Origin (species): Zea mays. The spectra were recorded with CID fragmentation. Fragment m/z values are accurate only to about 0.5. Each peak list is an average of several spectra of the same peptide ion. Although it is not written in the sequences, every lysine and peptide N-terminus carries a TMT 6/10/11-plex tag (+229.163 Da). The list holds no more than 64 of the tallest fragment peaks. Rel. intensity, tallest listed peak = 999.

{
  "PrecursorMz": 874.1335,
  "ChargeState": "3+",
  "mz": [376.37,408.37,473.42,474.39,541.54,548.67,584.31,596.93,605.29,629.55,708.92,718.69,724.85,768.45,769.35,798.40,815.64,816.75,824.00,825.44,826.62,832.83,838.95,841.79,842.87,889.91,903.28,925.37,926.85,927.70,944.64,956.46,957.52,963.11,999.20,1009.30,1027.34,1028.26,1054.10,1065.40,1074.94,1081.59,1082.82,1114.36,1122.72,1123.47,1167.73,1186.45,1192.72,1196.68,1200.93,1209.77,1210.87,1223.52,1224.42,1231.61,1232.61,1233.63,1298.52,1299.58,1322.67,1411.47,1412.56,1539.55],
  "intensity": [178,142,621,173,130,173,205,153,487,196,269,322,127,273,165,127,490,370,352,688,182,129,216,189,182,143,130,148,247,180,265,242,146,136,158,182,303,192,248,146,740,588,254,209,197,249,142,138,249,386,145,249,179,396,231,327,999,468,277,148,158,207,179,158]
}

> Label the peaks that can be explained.
376.37 y1
473.42 y2
629.55 y3
815.64 y4
408.37 y4(2+)
944.64 y5
1081.59 y6
541.54 y6(2+)
1209.77 y7
1322.67 y8
718.69 y9(2+)
1122.72 y17(2+)
605.29 b3
768.45 b4
825.44 b5
956.46 b6
1027.34 b7
1298.52 b10
838.95 b13(2+)
1074.94 b16(2+)
1123.47 b17(2+)
1192.72 y7-NH3
584.31 b9-H2O(2+)
474.39 y2 isotope
769.35 b4 isotope
826.62 b5 isotope
957.52 b6 isotope
1028.26 b7 isotope
1210.87 y7 isotope
1299.58 b10 isotope

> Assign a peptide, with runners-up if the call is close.
FNNYGMASALIQHEWRPK (0.99)

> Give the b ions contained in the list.
b3, b4, b5, b6, b7, b10, b13, b16 and b17.

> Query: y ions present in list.
y1, y2, y3, y4, y5, y6, y7, y8, y9 and y17.

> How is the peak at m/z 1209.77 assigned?
m/z 1209.77 is due to y7, that is, the last 7 residues (QHEWRPK), charge 1+.